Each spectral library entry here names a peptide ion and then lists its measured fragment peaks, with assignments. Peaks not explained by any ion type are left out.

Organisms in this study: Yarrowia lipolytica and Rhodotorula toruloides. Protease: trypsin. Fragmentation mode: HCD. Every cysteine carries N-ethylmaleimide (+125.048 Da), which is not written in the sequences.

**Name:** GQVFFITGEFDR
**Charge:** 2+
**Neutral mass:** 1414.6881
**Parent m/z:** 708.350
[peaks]
120.080|168 <immonium F>
169.060|211 <b2-NH3>
175.118|103 <y1>
186.087|776 <b2>
285.155|352 <b3>
410.203|372 <y7-H2O^2>
437.216|70 <y3>
579.294|78 <b5>
623.279|340 <y5>
724.326|656 <y6>
837.410|572 <y7>
984.479|820 <y8>
1131.549|999 <y9>
1230.617|339 <y10>
END
Confidence: confident